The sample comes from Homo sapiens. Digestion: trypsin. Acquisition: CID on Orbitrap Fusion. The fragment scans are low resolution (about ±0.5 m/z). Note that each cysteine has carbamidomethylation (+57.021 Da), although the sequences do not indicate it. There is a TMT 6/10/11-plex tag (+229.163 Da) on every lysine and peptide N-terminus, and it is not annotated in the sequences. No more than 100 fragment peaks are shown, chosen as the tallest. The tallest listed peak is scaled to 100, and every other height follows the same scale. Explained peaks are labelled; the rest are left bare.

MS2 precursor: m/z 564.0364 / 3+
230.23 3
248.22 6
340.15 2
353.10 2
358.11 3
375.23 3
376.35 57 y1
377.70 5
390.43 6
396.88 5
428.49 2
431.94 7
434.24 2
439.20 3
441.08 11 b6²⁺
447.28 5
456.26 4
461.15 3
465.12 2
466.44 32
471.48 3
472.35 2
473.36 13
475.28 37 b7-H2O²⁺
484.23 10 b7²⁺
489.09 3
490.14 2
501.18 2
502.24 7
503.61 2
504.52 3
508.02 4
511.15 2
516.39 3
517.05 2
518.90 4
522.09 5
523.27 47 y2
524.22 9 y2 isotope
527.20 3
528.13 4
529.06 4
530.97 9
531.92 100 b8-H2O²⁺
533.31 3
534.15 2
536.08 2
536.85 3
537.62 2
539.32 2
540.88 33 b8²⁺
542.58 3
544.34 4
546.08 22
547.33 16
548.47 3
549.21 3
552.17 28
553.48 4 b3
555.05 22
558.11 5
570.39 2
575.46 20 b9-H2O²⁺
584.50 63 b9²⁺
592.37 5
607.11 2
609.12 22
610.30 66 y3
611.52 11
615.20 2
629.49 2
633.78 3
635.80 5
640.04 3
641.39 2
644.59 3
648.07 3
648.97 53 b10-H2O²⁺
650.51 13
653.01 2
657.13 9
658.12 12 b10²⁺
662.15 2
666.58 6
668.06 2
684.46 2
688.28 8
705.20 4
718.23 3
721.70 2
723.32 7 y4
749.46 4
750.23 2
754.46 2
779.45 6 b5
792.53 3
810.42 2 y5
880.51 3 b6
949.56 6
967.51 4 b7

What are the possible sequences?
IPLLLTSLSFK
Conf.: almost certain

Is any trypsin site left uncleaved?
Missed cleavages: none.

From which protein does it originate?
Protein RRP5 homolog (PDCD11, Q14690), residues 1178 to 1188.

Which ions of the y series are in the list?
y1, y2, y3, y4 and y5.